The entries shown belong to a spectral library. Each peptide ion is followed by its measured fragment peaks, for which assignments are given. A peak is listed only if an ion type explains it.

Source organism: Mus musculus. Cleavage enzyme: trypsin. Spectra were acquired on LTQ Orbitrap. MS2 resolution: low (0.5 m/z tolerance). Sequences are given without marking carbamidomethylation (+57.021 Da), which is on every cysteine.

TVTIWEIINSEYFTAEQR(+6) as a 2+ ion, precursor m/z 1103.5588
438.38 36 y3
509.40 40 y4
610.36 83 y5
757.47 100 y6
825.41 26 b7-H2O
887.59 22 y14-H2O++
902.57 23 y7-H2O
920.36 70 y7
938.57 36 b8-H2O
1031.49 70 y8-H2O
1049.65 29 y8
1118.56 19 y9-H2O
1136.54 42 y9
1232.57 23 y10-H2O
1233.41 30 y10-NH3
1250.52 85 y10
1268.81 23 b11-H2O
1345.74 17 y11-H2O
1363.41 33 y11
1431.55 44 b12-H2O
1449.73 51 b12
1476.46 16 y12
1596.57 43 b13
1679.66 21 b14-H2O
1768.70 32 b15
How sure: firm, 99%

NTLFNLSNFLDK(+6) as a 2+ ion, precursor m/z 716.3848
268.26 27 y2
329.16 28 b3
590.17 24 b5
642.40 56 y5
707.59 21 precursor-H2O++
729.31 22 y6
956.44 66 y8
1034.42 23 b9-NH3
1103.37 100 y9
1104.37 70 y9 isotope
1216.56 31 y10
How sure: firm, 99%